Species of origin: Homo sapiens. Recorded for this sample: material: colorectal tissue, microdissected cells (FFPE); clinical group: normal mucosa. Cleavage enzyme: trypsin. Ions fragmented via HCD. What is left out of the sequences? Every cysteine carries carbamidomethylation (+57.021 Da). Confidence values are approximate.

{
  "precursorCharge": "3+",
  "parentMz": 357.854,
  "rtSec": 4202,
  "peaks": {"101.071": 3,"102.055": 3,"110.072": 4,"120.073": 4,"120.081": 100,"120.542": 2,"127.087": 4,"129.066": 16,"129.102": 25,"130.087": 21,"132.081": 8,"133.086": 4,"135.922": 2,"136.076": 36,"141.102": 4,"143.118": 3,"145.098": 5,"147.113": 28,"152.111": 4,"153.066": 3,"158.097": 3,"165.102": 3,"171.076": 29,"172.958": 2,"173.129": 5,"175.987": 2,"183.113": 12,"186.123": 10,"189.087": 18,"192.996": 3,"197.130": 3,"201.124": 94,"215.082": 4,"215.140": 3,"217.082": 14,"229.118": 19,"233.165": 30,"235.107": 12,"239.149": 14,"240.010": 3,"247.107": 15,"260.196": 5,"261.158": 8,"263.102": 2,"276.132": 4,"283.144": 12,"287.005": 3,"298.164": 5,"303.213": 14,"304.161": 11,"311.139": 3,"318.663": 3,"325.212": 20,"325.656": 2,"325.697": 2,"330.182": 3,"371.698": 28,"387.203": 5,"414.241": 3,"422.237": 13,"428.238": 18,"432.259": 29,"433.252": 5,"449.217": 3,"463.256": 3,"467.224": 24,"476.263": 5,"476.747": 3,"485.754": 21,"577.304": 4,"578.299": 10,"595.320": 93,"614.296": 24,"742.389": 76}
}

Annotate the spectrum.
147.113,y1 +K
303.213,y2 +R
152.111,y2 2+
432.259,y3 +E
595.320,y4 +Y
298.164,y4 2+
742.389,y5 +F
371.698,y5 2+
428.238,y6 2+ +L
485.754,y7 2+ +D
217.082,b2 +TD
129.102,y1-H2O
130.087,y1-NH3
414.241,y3-H2O
577.304,y4-H2O
578.299,y4-NH3
476.747,y7-H2O 2+
189.087,a2
201.124,int(DL-CO)
229.118,int(DL)
233.165,int(LF-CO)
261.158,int(LF)
283.144,int(FY-CO)
311.139,int(FY)
449.217,int(YER)
102.055,imm(E)
120.081,imm(F)
136.076,imm(Y)

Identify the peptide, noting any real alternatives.
TDLFYERK (confidence 99%)

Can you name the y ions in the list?
y1, y2, y3, y4, y5, y6 and y7.

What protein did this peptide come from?
PHD finger-like domain-containing protein 5A (PHF5A, Q7RTV0), residues 96 to 103.

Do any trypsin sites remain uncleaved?
Missed after R7; count 1.

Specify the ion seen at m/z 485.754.
At m/z 485.754 the ion is y7 2+, which denotes the last 7 residues (DLFYERK), charge 2+.